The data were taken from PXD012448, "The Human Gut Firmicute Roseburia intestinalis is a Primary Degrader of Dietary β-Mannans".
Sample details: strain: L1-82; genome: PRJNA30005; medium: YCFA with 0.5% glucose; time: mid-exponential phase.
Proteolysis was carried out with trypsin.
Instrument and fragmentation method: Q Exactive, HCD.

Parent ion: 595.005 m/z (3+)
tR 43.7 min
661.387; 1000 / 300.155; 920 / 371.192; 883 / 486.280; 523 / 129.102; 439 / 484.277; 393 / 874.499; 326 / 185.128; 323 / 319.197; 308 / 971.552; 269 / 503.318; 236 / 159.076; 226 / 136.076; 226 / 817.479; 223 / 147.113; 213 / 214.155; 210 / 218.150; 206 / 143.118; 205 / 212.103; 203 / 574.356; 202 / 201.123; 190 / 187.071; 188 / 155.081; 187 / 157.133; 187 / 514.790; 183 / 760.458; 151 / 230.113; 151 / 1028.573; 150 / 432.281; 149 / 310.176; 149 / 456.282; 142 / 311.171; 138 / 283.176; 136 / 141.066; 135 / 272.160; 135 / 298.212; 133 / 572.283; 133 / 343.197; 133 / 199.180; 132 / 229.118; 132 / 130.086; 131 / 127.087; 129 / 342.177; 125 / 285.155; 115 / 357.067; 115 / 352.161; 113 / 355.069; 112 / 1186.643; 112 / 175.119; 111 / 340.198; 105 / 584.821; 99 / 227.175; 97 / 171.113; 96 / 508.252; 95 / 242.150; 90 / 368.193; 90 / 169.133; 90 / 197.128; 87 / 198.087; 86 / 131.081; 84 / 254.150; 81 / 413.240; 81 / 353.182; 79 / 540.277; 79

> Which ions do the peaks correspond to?
y1 +K: 147.113
y2 +A: 218.150
y3 +T: 319.197
y4 +L: 432.281
y5 +A: 503.318
y6 +A: 574.356
y7 +S: 661.387
y8 +V: 760.458
y9 +G: 817.479
y10 +G: 874.499
y11 +P: 971.552
y11^2: 486.280
y12 +G: 1028.573
y12^2: 514.790
y14 +GT: 1186.643
b2 +AD: 187.071
b3 +I: 300.155
b4 +A: 371.192
b5 +I: 484.277
y1-H2O: 129.102
y1-NH3: 130.086
y2-NH3: 201.123
y14-H2O^2: 584.821
b4-H2O: 353.182
a2: 159.076
a3: 272.160
a4: 343.197
a5: 456.282
int. GP-CO: 127.087
int. IG-CO: 143.118
int. GP: 155.081
int. IA-CO: 157.133
int. IG: 171.113
int. IA: 185.128
int. II-CO: 199.180
int. GPG: 212.103
int. II: 227.175
int. DI: 229.118
int. SAA: 230.113
int. IAI: 298.212
int. PGGV: 311.171
int. DIAI: 413.240

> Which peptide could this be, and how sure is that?
#1 ADIAIIGTGPGGVSAALTAK | 0.99